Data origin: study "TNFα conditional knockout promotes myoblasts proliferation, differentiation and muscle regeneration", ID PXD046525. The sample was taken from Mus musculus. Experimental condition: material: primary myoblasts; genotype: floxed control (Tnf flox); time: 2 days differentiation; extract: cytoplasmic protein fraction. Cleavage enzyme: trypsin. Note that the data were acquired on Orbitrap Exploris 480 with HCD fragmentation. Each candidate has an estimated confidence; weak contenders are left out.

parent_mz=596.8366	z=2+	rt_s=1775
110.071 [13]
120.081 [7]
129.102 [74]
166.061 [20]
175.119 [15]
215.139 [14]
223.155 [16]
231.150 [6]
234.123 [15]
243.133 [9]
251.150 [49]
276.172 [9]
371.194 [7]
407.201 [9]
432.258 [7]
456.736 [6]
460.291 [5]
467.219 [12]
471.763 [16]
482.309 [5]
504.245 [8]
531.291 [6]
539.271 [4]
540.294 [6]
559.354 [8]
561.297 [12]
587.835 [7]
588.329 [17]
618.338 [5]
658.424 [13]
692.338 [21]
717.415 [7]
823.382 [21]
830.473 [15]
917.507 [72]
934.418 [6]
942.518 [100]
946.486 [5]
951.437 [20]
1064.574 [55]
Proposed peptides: {"KFSGDVVLTAR": 0.99}
Formula: C53H89N15O16
Mass error: -2.1 ppm
Explained intensity: 31%
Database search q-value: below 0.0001
Order not shown by the fragments: G4-D5, L8-A10
Ions assigned: 175.119: y1, 460.291: y4, 559.354: y5, 658.424: y6, 830.473: y8, 917.507: y9, 1064.574: y10, 276.172: b2, 587.835: prec-H2O++, 588.329: prec-NH3++, 120.081: F immonium
Probably mixed in: LEQMMEASVR (2+), giving 243.133: b2, 371.194: b3, 432.258: y4, 561.297: y5, 692.338: y6, 823.382: y7, 951.437: y8